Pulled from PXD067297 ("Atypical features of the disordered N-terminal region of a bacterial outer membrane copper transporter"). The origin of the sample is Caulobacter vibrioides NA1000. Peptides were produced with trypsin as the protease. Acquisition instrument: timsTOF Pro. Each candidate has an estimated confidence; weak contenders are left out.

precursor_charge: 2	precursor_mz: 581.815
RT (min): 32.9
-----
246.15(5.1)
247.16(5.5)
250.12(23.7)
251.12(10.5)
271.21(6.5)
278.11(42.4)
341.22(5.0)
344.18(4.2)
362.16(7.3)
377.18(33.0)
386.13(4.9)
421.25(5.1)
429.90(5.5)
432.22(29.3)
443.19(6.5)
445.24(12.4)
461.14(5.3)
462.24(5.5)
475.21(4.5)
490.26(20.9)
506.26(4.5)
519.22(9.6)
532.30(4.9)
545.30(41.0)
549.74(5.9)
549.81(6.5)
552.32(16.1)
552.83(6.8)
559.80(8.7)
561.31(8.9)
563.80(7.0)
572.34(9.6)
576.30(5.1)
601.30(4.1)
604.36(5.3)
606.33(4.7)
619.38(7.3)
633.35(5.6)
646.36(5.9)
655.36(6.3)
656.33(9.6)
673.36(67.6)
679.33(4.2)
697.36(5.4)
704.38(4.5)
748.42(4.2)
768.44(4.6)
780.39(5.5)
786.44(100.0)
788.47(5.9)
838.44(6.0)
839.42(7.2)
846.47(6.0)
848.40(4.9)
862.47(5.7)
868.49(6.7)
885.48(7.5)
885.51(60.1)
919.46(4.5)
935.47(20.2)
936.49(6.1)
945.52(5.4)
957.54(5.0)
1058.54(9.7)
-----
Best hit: NYVLQIGEAR
Estimated confidence: 0.99
Modifications: none; Elemental formula: C51H83N15O16; Theoretical neutral mass: 1161.6142 Da; Matched intensity: 58%; Protein match: Rieske (2Fe-2S) domain protein (CCNA_02613, A0A0H3CA82); Position in protein: 35-44; Species: Caulobacter vibrioides; Observed mass: 1161.615 Da; Residues whose order the peaks leave open: N1-Y2, G7-R10
Ion assignments:
250.12: a2
278.11: b2
341.22: internal VLQ
377.18: b3
432.22: y4
490.26: b4
545.30: y5
601.30: b5-NH3
655.36: y6-H2O
656.33: y6-NH3
673.36: y6
768.44: y7-H2O
786.44: y7
868.49: y8-NH3
885.51: y8